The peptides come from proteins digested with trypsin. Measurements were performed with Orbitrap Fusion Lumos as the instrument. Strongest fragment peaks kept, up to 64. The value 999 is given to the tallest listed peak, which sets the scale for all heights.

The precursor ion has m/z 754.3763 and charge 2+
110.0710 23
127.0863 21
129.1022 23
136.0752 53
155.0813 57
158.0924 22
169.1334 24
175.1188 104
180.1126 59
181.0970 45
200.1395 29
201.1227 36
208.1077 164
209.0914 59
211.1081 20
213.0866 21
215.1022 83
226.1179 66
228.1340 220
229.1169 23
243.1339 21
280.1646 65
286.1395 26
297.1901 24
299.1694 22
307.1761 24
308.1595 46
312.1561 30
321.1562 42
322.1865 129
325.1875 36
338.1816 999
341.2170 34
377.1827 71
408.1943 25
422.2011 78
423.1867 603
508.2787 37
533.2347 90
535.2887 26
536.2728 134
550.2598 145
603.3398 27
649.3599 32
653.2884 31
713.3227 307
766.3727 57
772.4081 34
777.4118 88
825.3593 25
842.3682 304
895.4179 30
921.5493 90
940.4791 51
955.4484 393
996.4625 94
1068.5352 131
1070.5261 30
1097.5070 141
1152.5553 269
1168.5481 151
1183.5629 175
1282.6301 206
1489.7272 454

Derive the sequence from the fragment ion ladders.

Precursor (2+) at m/z 754.3763: neutral mass 1506.738 Da.

y ions read from the C-terminal end; the starting point is water plus a proton (19.018):
y1 175.1188: +156.1010 = R
y2 338.1816: +163.0628 = Y
y4 550.2598: +212.0782 = maybe D + P; order not shown
y5 713.3227: +163.0629 = Y
y6 842.3682: +129.0455 = E
y7 955.4484: +113.0802 = L/I
y8 1068.5352: +113.0868 = L/I
y9 1183.5629: +115.0277 = D
y10 1282.6301: +99.0672 = V
Delta mass, final y ion to intact peptide (MH+): 225.12 = maybe P + Q; order not shown

b series, read from the N-terminus, starting from a proton (1.007):
b2 226.1179: +225.1106 = maybe P + Q; order not shown
b3 325.1875: +99.0696 = V

What the steps support is <gap 225.1106>VDLLEY<gap 212.0782>YR; they leave the rest open. Read L as L or I.

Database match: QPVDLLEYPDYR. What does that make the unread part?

Gap 225.1106 -> QP (225.111)
Gap 212.0782 -> PD (212.080)
Total: 1506.735 Da calculated, 1506.738 Da from the precursor.

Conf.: 99%
Labelled peaks: y1 at 175.1188, y2 at 338.1816, y4 at 550.2598, y5 at 713.3227, y6 at 842.3682, y7 at 955.4484, y8 at 1068.5352, y9 at 1183.5629, y10 at 1282.6301, b2 at 226.1179, b3 at 325.1875, y1-NH3 at 158.0924, y2-NH3 at 321.1562, y4-NH3 at 533.2347, b2-H2O at 208.1077, b2-NH3 at 209.0914, b3-H2O at 307.1761, b3-NH3 at 308.1595, b4-H2O at 422.2011, b4-NH3 at 423.1867, b5-H2O at 535.2887, b5-NH3 at 536.2728, b6-NH3 at 649.3599, b7-H2O at 777.4118, b8-H2O at 940.4791, b10-H2O at 1152.5553, a3 at 297.1901, DL-CO internal at 201.1227, PD internal at 213.0866, VD internal at 215.1022, DL internal at 229.1169, LE internal at 243.1339, PVD internal at 312.1561, immonium Y at 136.0752